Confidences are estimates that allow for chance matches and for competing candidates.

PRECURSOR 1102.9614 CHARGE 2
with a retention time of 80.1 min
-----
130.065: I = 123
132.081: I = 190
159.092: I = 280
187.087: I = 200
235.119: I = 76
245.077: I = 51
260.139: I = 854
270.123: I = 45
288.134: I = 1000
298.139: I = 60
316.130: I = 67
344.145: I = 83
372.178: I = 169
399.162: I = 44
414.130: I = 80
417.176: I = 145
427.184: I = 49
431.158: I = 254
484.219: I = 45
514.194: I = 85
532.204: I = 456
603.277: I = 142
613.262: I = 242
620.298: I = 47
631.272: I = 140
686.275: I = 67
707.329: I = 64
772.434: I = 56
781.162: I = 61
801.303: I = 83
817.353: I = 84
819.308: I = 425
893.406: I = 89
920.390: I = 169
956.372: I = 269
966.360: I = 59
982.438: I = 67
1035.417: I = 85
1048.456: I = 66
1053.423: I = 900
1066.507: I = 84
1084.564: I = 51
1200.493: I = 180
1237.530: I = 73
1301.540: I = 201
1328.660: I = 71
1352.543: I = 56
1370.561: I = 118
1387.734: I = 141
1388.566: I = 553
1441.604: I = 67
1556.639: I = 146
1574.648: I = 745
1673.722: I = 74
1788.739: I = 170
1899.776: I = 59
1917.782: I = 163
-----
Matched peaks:
159.092 Imm-W
235.119 internal PH
245.077 internal ED
260.139 a2
270.123 b2-H2O
288.134 b2
316.130 internal WE
344.145 internal EDV
372.178 internal PHH
399.162 b3-H2O
417.176 b3
431.158 internal WED
514.194 b4-H2O
532.204 b4
603.277 a5
613.262 b5-H2O
631.272 b5
801.303 y8-H2O
817.353 b6
819.308 y8
956.372 y9
1035.417 y10-H2O
1053.423 y10
1200.493 y11
1301.540 y12
1370.561 y13-H2O
1388.566 y13
1556.639 y14-H2O
1574.648 y14
1673.722 y15
1788.739 y16
1899.776 y17-H2O
1917.782 y17
Peptide: TWEDVWSTFPHHSSTSADD - very high
Modified residues: none; Elemental formula: C97H129N25O35; Theoretical neutral mass: 2203.9083 Da; Precursor error: -0.0 ppm; Intensity explained: 80%; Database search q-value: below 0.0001; Taxon: Cajanus cajan; Residues the ladder does not order: T1-W2, H12-D19

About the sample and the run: The origin of the sample is Cajanus cajan. Sample details: material: leaf. The enzyme used for digestion was trypsin. The peptides were measured on Q Exactive HF.